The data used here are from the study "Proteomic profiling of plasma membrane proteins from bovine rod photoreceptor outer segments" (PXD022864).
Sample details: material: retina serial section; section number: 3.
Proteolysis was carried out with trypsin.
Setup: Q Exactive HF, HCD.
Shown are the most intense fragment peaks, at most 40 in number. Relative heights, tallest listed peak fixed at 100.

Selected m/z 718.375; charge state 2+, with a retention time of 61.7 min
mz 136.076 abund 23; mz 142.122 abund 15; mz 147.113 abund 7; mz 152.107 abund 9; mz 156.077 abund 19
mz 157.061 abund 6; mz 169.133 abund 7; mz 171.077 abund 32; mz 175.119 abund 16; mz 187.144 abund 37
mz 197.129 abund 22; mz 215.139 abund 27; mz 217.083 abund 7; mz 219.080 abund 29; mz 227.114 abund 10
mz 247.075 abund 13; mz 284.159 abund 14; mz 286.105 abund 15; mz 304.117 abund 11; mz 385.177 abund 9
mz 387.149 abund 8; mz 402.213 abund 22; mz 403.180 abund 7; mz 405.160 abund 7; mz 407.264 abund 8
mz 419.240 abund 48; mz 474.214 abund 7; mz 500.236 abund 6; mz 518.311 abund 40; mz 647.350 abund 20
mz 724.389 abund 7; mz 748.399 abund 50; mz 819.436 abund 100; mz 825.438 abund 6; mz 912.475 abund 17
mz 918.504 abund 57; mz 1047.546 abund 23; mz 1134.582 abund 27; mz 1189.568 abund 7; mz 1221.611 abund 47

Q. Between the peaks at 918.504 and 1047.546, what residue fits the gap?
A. Observed difference: 129.042. Matching residue: glutamate (E). Residue mass: 129.043.

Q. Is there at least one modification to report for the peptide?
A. No, none to report.

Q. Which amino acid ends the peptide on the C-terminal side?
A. That is arginine (R).

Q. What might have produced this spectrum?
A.
1. LTSSEVATEVPFR, near certain, 99%

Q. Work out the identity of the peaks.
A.
175.12 y1+
187.14 a2+
197.13 b2-H2O+
215.14 b2+
217.08 int. SE
284.16 b3-H2O+
402.21 y3-NH3+
403.18 int. SSEV
405.16 int. TSSE
419.24 y3+
500.24 b5-H2O+
518.31 y4+
647.35 y5+
748.40 y6+
819.44 y7+
918.50 y8+
1047.55 y9+
1134.58 y10+
1221.61 y11+

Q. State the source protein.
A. S-arrestin (SAG, P08168, Bos taurus), residues 342 to 354; number of other genes with the same peptide: 1.